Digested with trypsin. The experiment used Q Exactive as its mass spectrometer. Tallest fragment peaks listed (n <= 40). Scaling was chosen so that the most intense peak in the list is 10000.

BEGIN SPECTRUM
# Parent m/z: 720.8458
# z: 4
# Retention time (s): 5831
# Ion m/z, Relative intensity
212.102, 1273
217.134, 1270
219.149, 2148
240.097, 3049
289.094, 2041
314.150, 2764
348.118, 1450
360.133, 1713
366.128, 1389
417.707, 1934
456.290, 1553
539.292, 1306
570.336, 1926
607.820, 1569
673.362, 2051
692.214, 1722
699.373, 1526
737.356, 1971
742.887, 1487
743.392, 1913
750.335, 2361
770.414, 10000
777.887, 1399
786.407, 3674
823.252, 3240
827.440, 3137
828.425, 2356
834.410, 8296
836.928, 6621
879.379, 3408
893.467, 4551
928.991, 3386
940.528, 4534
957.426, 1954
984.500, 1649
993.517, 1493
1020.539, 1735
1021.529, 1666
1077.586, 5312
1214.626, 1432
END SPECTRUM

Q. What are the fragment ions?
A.
m/z 212.10: internal-NP
m/z 240.10: b2-H2O
m/z 289.09: internal-C(cam)Q
m/z 348.12: internal-YDS-H2O
m/z 360.13: internal-C(cam)QA
m/z 366.13: internal-YDS
m/z 456.29: y4
m/z 539.29: y9(2+)
m/z 570.34: y5
m/z 607.82: y10(2+)
m/z 699.37: y6
m/z 742.89: y13(2+)
m/z 743.39: y13(2+) 13C
m/z 777.89: y14-NH3(2+)
m/z 786.41: y14(2+)
m/z 827.44: y7
m/z 828.43: y15-NH3(2+)
m/z 836.93: y15(2+)
m/z 893.47: y16(2+)
m/z 928.99: y17(2+)
m/z 940.53: y8
m/z 984.50: y18-NH3(2+)
m/z 1077.59: y9
m/z 1214.63: y10

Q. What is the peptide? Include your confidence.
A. EQYDSLC(cam)QALTSGVNHHLQENPAIR (secure)

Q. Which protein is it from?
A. Interferon-related developmental regulator 1,Interferon-related developmental regulator 2 (MEDL_60607, A0A8S3V3P3), residues 350 to 374.

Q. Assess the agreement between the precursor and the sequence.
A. The deviation from the calculated m/z of 720.8478 is -2.8 ppm.